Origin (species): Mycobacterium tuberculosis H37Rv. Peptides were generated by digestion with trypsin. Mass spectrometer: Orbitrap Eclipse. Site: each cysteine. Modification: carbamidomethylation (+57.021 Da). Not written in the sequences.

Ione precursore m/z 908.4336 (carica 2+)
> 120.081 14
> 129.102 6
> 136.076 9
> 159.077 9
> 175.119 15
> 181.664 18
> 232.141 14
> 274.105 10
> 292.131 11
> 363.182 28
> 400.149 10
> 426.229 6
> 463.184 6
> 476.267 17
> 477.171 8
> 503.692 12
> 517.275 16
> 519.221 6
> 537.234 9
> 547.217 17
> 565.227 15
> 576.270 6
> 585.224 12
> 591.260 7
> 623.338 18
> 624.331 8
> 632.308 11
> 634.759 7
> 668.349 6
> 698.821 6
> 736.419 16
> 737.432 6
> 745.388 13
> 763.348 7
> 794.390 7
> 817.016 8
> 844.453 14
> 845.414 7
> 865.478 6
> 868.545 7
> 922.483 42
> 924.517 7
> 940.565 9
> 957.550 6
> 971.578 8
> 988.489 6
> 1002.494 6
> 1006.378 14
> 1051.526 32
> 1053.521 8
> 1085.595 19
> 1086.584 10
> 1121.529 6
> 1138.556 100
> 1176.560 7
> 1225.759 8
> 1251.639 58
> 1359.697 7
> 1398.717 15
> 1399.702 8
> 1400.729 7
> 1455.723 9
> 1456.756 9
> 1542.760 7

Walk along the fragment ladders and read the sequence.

Precursor record: m/z 908.4336 | charge 2+ | neutral mass 1814.853 Da.

y-ion ladder, read starting at the C-terminus, from H2O plus a proton (19.018):
y1 175.119: +156.101 = R
y2 232.141: +57.022 = G
y3 363.182: +131.041 = M
y4 476.267: +113.085 = L/I
y5 623.338: +147.071 = F
y6 736.419: +113.081 = L/I
y(n) 922.483: +186.064 = a gap that may be W, or A + D, or E + G (this step gives no order)
y(n) 1051.526: +129.043 = E
y(n) 1138.556: +87.030 = S
y(n) 1251.639: +113.083 = L/I
y(n) 1398.717: +147.078 = F
y(n) 1455.723: +57.006 = G
y(n) 1542.760: +87.037 = S
Gap from the last y ion to MH+: 273.10 = a gap that may be C(+57.02) + L/I, or S + W (this step gives no order)

b ions in order from the N-terminus, measured from a proton (1.007):
b2 159.077: +158.070 = a gap that may be A + S, or G + T (this step gives no order)
b3 274.105: +115.028 = D
b(n) 565.227: +291.122 = a gap that may be Q + Y (this step gives no order)

Sequence with mass gaps: {158.070}DSGFLSE{186.064}LFLMGR. Mass does not tell L from I, so L stands for either.

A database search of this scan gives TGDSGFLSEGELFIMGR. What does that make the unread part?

158.070 Da is TG, whose residues add up to 158.069.
186.064 Da is GE, whose residues add up to 186.064.
Peptide mass: 1814.851 Da (calculated).

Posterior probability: 0.99
Marked peaks:
- F immonium, 120.081
- b2, 159.077
- y1, 175.119
- y2, 232.141
- b3, 274.105
- int(SGF), 292.131
- y3, 363.182
- b5-18, 400.149
- y4, 476.267
- a6, 537.234
- b6-18, 547.217
- b6, 565.227
- y5, 623.338
- y6, 736.419
- y8, 922.483
- y9, 1051.526
- y10-17, 1121.529
- y10, 1138.556
- y11, 1251.639
- y12, 1398.717
- y13, 1455.723
- y14, 1542.760